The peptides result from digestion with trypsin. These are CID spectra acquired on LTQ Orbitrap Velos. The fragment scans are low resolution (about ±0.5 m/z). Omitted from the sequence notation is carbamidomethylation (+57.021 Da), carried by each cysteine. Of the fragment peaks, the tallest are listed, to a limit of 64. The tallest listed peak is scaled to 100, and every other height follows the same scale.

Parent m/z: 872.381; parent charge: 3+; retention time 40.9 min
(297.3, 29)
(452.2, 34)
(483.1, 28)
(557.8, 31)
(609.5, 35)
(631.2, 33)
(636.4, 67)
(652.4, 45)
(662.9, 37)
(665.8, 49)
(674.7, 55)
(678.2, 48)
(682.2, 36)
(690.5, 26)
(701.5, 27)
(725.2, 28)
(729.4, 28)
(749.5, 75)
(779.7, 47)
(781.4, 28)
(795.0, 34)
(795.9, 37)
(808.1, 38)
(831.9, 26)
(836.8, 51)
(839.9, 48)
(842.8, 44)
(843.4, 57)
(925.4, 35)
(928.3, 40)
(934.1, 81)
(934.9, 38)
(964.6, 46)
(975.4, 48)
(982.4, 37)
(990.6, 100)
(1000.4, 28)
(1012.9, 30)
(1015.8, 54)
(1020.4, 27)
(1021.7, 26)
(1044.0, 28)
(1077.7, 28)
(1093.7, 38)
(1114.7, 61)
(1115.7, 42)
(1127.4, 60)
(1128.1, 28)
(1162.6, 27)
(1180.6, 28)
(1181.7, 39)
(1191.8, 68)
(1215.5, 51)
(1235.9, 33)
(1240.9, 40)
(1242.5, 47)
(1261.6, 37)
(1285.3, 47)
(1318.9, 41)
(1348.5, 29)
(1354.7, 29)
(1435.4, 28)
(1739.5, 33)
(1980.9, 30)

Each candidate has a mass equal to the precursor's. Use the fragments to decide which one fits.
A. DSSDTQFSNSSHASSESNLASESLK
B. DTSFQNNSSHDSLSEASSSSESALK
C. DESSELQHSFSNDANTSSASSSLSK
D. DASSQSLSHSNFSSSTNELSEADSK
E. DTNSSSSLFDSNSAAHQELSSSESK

D, i.e. DASSQSLSHSNFSSSTNELSEADSK.

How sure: confident, 99%
Fragment matches:
636.4 y6
749.5 y7
1093.7 y10
1180.6 y11
1354.7 y13
678.2 y13^2+
1020.4 y19^2+
1128.1 y21^2+
1215.5 y23^2+
1000.4 b10
1114.7 b11
557.8 b11^2+
1261.6 b12
631.2 b12^2+
1348.5 b13
1435.4 b14
934.1 b18^2+
990.6 b19^2+
1191.8 b23^2+
1162.6 y11-18 or y22-18^2+
1115.7 b11 13C